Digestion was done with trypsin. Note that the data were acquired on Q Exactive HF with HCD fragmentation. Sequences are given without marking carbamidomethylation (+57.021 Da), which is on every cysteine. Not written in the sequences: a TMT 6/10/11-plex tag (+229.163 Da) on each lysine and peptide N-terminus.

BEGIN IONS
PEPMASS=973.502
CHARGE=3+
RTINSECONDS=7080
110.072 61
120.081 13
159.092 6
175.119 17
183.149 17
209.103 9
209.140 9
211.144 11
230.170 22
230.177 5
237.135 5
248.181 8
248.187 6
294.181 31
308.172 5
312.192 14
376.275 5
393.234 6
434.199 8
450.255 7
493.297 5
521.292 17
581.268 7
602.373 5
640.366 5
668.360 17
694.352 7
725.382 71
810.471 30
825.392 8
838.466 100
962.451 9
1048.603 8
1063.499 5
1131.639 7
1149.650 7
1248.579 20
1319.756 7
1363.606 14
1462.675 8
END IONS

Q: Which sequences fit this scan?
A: YGAFGLPITVAHVDGQTHMLFGSDR (99%)

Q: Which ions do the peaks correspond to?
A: 110.072 H immonium, 120.081 F immonium, 175.119 y1, 183.149 internal LP-CO, 209.103 internal AH, 209.140 internal HV-CO, 211.144 internal LP, 230.170 whole tag, 237.135 internal HV, 294.181 internal PIT-H2O, 308.172 internal VAH, 312.192 internal PIT, 393.234 b1, 434.199 y4, 450.255 b2, 493.297 a3, 521.292 b3, 581.268 y5, 640.366 a4, 668.360 b4, 694.352 y6, 725.382 b5, 810.471 a6, 825.392 y7, 838.466 b6, 962.451 y8, 1048.603 b8, 1063.499 y9, 1131.639 b9-H2O, 1149.650 b9, 1248.579 y11, 1319.756 b11, 1363.606 y12, 1462.675 y13